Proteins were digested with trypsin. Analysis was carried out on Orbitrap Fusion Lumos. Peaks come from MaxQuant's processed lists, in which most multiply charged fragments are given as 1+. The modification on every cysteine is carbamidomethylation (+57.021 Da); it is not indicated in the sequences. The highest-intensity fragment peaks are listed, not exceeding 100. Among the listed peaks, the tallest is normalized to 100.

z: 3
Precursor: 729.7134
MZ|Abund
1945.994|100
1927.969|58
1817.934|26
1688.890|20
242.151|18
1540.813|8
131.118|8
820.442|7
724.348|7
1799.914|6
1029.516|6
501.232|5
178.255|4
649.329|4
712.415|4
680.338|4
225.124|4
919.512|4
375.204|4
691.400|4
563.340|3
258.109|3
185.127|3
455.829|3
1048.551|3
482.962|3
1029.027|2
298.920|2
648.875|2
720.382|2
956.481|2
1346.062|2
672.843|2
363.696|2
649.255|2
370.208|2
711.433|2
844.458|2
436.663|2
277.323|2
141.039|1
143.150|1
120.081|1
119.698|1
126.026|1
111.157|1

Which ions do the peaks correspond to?
120.081 (imm. F) | 185.127 (y1) | 225.124 (b2-NH3) | 242.151 (b2) | 258.109 (internal-QE) | 370.208 (b3) | 563.340 (y4) | 691.400 (y5) | 820.442 (y6) | 919.512 (y7) | 1048.551 (y8) | 1688.890 (y13) | 1799.914 (y14-H2O) | 1817.934 (y14) | 1927.969 (y15-H2O) | 1945.994 (y15)

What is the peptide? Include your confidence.
LQQEFEDK[+8.0142]LEVEQQNK[+8.0142]R[+10.0083] (prob. 99%)

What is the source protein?
Unconventional myosin-XVIIIa (MYO18A, Q92614), residues 1389 to 1405.

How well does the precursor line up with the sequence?
With a calculated m/z of 729.7132, the error comes to +0.3 ppm.